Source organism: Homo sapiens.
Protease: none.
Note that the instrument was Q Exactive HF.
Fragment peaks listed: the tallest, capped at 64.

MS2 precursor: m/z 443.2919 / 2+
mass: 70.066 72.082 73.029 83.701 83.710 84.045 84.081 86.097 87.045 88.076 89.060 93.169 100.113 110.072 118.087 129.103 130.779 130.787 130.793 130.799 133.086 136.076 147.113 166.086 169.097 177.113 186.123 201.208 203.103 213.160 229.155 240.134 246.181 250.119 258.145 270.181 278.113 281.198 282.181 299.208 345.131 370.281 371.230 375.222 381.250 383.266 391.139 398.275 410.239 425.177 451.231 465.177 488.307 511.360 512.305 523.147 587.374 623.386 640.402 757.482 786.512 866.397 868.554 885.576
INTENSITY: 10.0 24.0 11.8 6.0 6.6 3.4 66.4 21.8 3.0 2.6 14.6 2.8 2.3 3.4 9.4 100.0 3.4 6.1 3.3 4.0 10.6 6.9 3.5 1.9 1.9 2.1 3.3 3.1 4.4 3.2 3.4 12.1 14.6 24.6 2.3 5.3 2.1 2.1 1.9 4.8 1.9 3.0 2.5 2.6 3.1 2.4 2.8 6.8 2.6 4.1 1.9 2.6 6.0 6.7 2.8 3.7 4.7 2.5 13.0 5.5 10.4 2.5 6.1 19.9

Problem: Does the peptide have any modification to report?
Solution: The answer is no.

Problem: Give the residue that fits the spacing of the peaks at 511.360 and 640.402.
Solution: Observed 129.042, residue mass 129.043, matched to glutamate (E).

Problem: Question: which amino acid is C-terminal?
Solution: Valine [V].

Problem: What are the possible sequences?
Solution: KGIVLEKV
Match probability: 99%
Alternative assignments: nothing close

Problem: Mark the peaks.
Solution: 118.087 (y(1)), 246.181 (y(2)), 375.222 (y(3)), 488.307 (y(4)), 587.374 (y(5)), 757.482 (y(7)), 186.123 (b(2)), 299.208 (b(3)), 398.275 (b(4)), 511.360 (b(5)), 640.402 (b(6)), 229.155 (y(2)-NH3), 169.097 (b(2)-NH3), 281.198 (b(3)-H2O), 282.181 (b(3)-NH3), 381.250 (b(4)-NH3), 370.281 (a(4)), 885.576 (parent), 270.181 (int. GIV), 371.230 (int. LEK), 383.266 (int. GIVL), 72.082 (V immonium), 84.045 (E-H2O immonium), 84.081 (K-NH3 immonium), 86.097 (L/I immonium)

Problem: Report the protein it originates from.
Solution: Small ribosomal subunit protein uS12 (RPS23, P62266), residues 48 to 55.

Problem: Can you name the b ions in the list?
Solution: b2, b3, b4, b5 and b6.

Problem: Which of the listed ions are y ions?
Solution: y1, y2, y3, y4, y5 and y7.